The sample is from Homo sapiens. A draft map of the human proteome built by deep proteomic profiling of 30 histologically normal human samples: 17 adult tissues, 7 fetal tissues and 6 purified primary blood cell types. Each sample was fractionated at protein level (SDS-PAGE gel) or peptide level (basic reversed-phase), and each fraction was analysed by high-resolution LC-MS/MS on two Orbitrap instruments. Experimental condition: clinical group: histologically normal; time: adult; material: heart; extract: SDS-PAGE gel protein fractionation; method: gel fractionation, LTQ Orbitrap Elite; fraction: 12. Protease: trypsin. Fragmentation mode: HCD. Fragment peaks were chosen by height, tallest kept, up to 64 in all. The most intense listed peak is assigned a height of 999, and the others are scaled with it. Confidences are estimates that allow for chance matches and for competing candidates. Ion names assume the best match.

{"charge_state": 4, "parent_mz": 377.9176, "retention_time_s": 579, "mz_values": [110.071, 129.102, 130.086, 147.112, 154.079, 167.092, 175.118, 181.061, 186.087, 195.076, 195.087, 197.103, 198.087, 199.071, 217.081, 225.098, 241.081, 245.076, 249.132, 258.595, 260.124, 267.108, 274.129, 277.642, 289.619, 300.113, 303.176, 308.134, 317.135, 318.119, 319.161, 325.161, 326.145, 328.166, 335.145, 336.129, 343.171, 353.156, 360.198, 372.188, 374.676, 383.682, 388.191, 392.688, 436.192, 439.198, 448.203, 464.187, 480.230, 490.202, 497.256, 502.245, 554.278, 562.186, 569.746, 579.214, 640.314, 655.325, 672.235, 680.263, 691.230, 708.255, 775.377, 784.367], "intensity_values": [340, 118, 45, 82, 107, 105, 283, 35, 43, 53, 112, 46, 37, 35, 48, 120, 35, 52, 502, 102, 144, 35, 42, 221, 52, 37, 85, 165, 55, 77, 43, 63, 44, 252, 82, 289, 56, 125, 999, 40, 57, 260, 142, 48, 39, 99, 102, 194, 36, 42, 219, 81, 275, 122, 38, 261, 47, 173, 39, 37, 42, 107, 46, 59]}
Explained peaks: 175.118 -> y1 +R; 303.176 -> y2 +Q; 360.198 -> y3 +G; 497.256 -> y4 +H; 249.132 -> y4^2; 554.278 -> y5 +G; 277.642 -> y5^2; 655.325 -> y6 +T; 328.166 -> y6^2; 784.367 -> y7 +E; 392.688 -> y7^2; 353.156 -> b3 +QSH; 343.171 -> y3-NH3; 480.230 -> y4-NH3; 319.161 -> y6-H2O^2; 383.682 -> y7-H2O^2; 448.203 -> y8-H2O^2; 569.746 -> y10-H2O^2; 198.087 -> b2-H2O; 199.071 -> b2-NH3; 335.145 -> b3-H2O; 336.129 -> b3-NH3; 464.187 -> b4-NH3; 579.214 -> b5-NH3; 289.619 -> b5-H2O^2; 708.255 -> b6-NH3; 325.161 -> a3; 167.092 -> GH-CO internal; 186.087 -> GQ internal; 195.087 -> GH internal; 197.103 -> SH-CO internal; 217.081 -> DE-CO internal; 225.098 -> SH internal; 245.076 -> DE internal; 110.071 -> imm. H
Candidate: QSHQDEETGHGQR (high, 99%)
Mods: none | Chemical formula: C58H89N23O25 | Monoisotopic mass: 1507.6400 Da | Intensity explained: 74% | From protein: Sarcoplasmic reticulum histidine-rich calcium-binding protein (HRC, P23327) | Protein positions: 443-455 | Observed mass: 1507.641 Da | Stretches of unproven order: Q1-H3, Q4-E6